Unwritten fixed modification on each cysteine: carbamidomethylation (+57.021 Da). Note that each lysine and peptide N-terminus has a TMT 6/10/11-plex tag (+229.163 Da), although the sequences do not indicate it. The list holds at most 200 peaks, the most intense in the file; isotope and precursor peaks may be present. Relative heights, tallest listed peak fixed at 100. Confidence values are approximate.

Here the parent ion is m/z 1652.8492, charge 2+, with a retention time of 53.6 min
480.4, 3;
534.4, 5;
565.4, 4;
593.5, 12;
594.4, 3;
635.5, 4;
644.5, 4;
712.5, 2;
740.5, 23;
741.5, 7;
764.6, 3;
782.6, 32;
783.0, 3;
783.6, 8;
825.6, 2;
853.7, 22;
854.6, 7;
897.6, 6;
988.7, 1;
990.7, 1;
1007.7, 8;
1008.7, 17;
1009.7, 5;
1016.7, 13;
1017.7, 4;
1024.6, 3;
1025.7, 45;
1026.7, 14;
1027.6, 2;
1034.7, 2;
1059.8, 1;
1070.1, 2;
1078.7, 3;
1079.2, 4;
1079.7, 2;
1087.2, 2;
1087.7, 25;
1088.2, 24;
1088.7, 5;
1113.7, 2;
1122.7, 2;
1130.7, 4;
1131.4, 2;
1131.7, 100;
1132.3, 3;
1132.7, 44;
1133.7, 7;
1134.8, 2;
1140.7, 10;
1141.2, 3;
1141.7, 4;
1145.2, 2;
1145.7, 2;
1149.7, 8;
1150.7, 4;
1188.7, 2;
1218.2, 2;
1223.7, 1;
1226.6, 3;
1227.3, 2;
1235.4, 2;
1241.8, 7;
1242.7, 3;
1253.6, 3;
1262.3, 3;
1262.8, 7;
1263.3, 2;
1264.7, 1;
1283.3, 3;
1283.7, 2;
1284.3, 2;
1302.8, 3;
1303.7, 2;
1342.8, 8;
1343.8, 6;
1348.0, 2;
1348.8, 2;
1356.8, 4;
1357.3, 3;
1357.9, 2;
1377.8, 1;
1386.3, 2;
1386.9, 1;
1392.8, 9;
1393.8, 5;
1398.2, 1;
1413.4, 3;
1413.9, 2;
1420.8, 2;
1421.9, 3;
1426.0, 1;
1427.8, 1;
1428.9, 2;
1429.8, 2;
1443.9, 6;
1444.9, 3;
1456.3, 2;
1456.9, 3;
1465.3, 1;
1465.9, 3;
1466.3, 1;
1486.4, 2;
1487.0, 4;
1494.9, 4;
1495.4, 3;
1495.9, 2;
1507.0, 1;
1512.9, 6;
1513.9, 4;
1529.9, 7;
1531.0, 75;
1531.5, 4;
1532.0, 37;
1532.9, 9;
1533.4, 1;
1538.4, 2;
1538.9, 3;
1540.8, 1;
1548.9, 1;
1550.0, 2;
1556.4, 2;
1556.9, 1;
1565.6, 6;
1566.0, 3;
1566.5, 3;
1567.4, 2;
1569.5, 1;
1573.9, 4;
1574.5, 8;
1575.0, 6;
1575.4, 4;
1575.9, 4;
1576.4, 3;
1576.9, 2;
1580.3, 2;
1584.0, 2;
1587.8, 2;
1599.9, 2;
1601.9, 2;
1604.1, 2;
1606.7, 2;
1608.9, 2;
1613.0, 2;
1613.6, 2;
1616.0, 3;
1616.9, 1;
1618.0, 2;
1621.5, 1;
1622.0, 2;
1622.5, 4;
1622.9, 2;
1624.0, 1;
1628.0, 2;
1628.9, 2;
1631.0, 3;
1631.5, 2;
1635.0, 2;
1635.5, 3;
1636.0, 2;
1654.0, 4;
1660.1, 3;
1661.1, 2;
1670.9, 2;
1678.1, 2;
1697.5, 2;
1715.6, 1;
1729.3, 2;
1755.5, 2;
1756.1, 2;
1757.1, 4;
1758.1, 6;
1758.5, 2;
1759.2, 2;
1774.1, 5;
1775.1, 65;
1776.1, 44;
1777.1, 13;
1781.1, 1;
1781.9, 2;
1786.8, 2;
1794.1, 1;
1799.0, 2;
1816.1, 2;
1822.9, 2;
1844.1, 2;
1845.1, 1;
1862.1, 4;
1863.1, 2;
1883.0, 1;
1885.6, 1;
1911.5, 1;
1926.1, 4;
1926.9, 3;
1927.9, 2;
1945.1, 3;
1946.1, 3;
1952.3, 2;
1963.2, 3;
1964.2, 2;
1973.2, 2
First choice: SYIFIYDGNKN[Deamidated]STTTDQN[Deamidated]FTSAK
Reliability: highly likely
Alternatives: none
Elemental formula: C139[13C]12H229N30[15N]3O49
Mass error: +2.5 ppm
Matched intensity: 56%
Neutral mass: 3303.684 Da
Assignments:
b2	480.4
y3	534.4
a3	565.4
b3	593.5
b3 iso1	594.4
y4	635.5
a4	712.5
b4	740.5
b4 iso1	741.5
y5-H2O	764.6
y5	782.6
a5	825.6
b5	853.7
b5 iso1	854.6
y6	897.6
y7-H2O	1007.7
y7-NH3	1008.7
y7-NH3 iso1	1009.7
b6	1016.7
b6 iso1	1017.7
y7	1025.7
y7 iso1	1026.7
y16²⁺	1087.7
b7-H2O	1113.7
b7	1131.7
y8	1140.7
b8	1188.7
y9	1241.8
y9 iso1	1242.7
b9	1302.8
b9 iso1	1303.7
y10	1342.8
y10 iso1	1343.8
y11	1443.9
y11 iso1	1444.9
y12-H2O	1512.9
y12	1531.0
b10	1660.1
b10 iso1	1661.1
b11-H2O	1757.1
b11-NH3	1758.1
b11	1775.1
b11 iso1	1776.1
b12	1862.1
b12 iso1	1863.1
b13-H2O	1945.1
b13	1963.2
b13 iso1	1964.2

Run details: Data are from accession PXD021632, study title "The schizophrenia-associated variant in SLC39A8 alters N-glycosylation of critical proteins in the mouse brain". Conditions of this sample: organism: Mus musculus; material: cerebral cortex; time: adult; extract: N-glycopeptides (HILIC and multi-lectin enrichment, PNGase F deglycosylated); fraction: 12. Protease for the digest: trypsin. MS instrument: Orbitrap Fusion Lumos | fragmentation: CID. MS2 resolution: low (0.5 m/z tolerance).